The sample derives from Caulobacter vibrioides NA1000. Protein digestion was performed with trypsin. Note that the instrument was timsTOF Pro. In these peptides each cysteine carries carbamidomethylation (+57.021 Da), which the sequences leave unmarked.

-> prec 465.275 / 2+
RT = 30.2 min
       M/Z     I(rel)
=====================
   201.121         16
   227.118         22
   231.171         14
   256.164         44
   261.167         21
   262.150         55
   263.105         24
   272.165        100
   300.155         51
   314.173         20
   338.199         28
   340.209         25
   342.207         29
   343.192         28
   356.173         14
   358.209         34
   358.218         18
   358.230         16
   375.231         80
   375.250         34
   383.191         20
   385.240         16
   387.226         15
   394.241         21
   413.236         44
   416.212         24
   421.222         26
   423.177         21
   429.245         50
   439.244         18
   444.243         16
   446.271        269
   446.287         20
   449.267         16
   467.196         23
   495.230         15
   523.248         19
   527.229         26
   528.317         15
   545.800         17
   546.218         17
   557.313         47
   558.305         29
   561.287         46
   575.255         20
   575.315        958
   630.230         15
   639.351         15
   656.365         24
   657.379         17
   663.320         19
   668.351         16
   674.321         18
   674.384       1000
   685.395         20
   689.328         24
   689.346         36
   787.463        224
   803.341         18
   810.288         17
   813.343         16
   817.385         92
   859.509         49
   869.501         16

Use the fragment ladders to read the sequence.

Precursor m/z 465.275 at 2+ works out to 928.535 Da neutral mass.

y series, C-terminal residue first, counted from water plus a proton (19.018):
y2 262.150: +243.132 = maybe D + K, or R + S; order not shown
y3 375.231: +113.081 = L/I
y4 446.271: +71.040 = A
y5 575.315: +129.044 = E
y6 674.384: +99.069 = V
y7 787.463: +113.079 = L/I
Delta mass, final y ion to intact peptide (MH+): 142.08 = maybe A + A

These singly charged ions give only part of the sequence: {142.08}LVEAL{243.132}. L stands for leucine or isoleucine, which have the same mass.

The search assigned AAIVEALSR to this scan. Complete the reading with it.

142.08 Da is AA, whose residues add up to 142.074.
243.132 Da is SR, whose residues add up to 243.133.
Total: 928.534 Da calculated, 928.535 Da from the precursor.

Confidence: 0.99
Assignments: 201.121 -> int(LS); 256.164 -> b3; 262.150 -> y2; 300.155 -> int(VEA); 314.173 -> int(EAL); 358.209 -> y3-NH3; 375.231 -> y3; 394.241 -> y7++; 413.236 -> int(AIVE); 429.245 -> y4-NH3; 446.271 -> y4; 557.313 -> y5-H2O; 575.315 -> y5; 656.365 -> y6-H2O; 674.384 -> y6; 787.463 -> y7